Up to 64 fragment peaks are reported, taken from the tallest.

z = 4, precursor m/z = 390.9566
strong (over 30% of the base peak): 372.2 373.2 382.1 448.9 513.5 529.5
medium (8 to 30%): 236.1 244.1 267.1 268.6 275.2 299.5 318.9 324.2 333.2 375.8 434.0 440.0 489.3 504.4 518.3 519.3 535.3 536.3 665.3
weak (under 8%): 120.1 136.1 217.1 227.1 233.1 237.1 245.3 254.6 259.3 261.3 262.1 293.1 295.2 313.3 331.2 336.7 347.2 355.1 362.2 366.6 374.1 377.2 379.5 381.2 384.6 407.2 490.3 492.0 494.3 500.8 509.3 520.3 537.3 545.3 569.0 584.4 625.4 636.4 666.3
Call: SRYEEIFFVDKK - 0.99
Modified residues: none
Molecular formula: C73H109N17O21
Monoisotopic mass: 1559.7984 Da
Intensity explained: 53%
Bond coverage: 7 of 11
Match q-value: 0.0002
Order taken from the database: S1-R2, I6-F7, V9-D10
Peak assignments:
275.2: y2
489.3: y4
636.4: y5
318.9: y5++
448.9: y7++
299.5: y7+++
513.5: y8++
244.1: b2
407.2: b3
536.3: b4
268.6: b4++
665.3: b5
333.2: b5++
372.2: y3-H2O
504.4: y8-H2O++
227.1: b2-NH3
518.3: b4-H2O
519.3: b4-NH3
440.0: y10+++ or y7-H2O++
120.1: Imm-F
136.1: Imm-Y
490.3: y4 isotope
520.3: b4-NH3 isotope
537.3: b4 isotope
666.3: b5 isotope

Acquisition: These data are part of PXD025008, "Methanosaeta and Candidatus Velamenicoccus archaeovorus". The sample was digested using trypsin. The measurements used LTQ Orbitrap Velos as the mass spectrometer and CID for fragmentation. The fragment scans are low resolution (about ±0.5 m/z).